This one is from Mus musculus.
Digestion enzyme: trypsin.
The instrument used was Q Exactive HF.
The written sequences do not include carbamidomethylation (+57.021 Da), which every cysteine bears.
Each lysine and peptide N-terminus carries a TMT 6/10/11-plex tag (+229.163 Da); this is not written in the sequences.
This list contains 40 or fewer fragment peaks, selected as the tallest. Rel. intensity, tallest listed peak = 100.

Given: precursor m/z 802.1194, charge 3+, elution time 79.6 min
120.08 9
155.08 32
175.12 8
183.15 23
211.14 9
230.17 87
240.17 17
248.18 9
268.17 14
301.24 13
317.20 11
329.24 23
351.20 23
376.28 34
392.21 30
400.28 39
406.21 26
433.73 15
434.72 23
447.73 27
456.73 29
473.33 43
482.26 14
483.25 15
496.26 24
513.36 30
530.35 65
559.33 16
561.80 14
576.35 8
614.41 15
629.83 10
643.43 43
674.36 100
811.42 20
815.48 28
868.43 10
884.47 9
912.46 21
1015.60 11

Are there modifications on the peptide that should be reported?
No, nothing to report.

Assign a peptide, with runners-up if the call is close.
- SLEDHTPLPGITVGDIGPK, probability 99%

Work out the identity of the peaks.
  674.36 b4
  230.17 cleaved tag
  530.35 y3
  473.33 y2
  643.43 y4
  376.28 y1
  155.08 int PG
  456.73 b6(2+)
  815.48 y6
  447.73 b6-H2O(2+)
  406.21 b5(2+)
  496.26 b7-H2O(2+)
  183.15 int PL-CO
  912.46 b6
  811.42 b5
  559.33 b3
  268.17 int LPG
  561.80 b8(2+)
  317.20 b1
  1015.60 y8
  629.83 b10-H2O(2+)
  211.14 int PL
  884.47 a6

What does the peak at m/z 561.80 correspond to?
m/z 561.80 is identified as b8(2+), representing the first 8 residues (SLEDHTPL), charge 2+.